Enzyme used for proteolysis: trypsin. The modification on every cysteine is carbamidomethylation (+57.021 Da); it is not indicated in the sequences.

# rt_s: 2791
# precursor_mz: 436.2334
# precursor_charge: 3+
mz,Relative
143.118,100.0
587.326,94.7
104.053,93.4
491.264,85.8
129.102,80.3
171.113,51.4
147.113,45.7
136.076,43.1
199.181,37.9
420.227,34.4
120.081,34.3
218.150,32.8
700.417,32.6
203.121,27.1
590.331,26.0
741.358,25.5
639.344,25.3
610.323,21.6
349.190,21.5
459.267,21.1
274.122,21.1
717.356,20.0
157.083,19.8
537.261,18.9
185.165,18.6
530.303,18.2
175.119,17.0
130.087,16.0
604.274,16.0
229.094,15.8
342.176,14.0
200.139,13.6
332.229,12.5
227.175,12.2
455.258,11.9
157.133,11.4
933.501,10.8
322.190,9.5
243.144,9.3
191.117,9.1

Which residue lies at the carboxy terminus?
Lysine, written K.

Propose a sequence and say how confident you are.
MNKTELVAAMAK
Reliability: firm
Could also be: n/a

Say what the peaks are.
y1 +K at 147.113, y2 +A at 218.150, y3 +M at 349.190, y4 +A at 420.227, y5 +A at 491.264, y6 +V at 590.331, y9 +TEL at 933.501, b5 at 604.274, b6 +L at 717.356, y1-H2O at 129.102, y1-NH3 at 130.087, y2-H2O at 200.139, AAM internal at 274.122, immonium M at 104.053